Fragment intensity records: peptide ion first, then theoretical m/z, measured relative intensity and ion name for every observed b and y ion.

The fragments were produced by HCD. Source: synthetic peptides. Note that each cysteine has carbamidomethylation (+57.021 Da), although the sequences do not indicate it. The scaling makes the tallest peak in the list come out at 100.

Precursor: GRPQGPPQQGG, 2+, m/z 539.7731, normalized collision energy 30
133.06	9	y2
214.13	55	b2
261.12	31	y3
297.16	14	b6++
311.18	3	b3
345.69	35	b7++
409.72	60	b8++
439.24	43	b4
473.75	99	b9++
486.23	9	y5
496.26	52	b5
502.26	28	b10++
583.28	20	y6
593.32	33	b6
640.30	12	y7
690.37	6	b7
818.43	100	b8
865.42	37	y9
946.49	9	b9

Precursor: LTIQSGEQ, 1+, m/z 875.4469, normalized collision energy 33
147.08	100	y1
215.14	89	b2
276.12	16	y2
328.22	9	b3
333.14	10	y3
420.17	35	y4
456.28	17	b4
543.31	6	b5
548.23	23	y5
661.32	9	y6
729.38	7	b7

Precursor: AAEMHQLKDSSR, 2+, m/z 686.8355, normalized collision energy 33
143.08	29	b2
175.12	17	y1
262.15	4	y2
272.12	62	b3
349.18	79	y3
403.16	4	b4
464.21	38	y4
485.76	88	y8++
540.22	38	b5
551.28	71	y9++
592.30	46	y5
615.80	42	y10++
651.32	33	y11++
668.28	38	b6
705.39	71	y6
781.37	21	b7
833.45	100	y7
909.46	4	b8
970.51	67	y8
1024.49	25	b9
1101.55	17	y9
1230.59	8	y10

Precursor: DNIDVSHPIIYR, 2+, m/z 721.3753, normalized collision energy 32
175.12	10	y1
230.08	68	b2
338.18	8	y2
343.16	13	b3
399.73	7	y6++
443.25	4	y7++
451.27	9	y3
458.19	24	b4
492.78	7	y8++
550.30	13	y9++
557.26	6	b5
564.35	4	y4
606.84	10	y10++
661.40	100	y5
663.86	6	y11++
798.46	31	y6
885.49	69	y7
984.56	25	y8
991.48	2	b9
1099.59	45	y9
1104.57	2	b10
1212.67	5	y10

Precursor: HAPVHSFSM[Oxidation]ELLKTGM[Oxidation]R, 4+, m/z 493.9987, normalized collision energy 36
175.12	21	y1
209.10	100	b2
271.65	34	b5++
304.66	10	y5++
306.16	12	b3
315.16	24	b6++
361.20	2	y6++
379.18	13	y3
388.70	3	b7++
405.22	79	b4
432.21	21	b8++
480.22	50	y4
505.73	23	b9++
542.28	8	b5
570.25	45	b10++
599.30	9	y10++
608.32	34	y5
626.79	7	b11++
629.32	3	b6
716.35	4	y12++
721.40	25	y6
834.49	4	y7
963.53	4	y8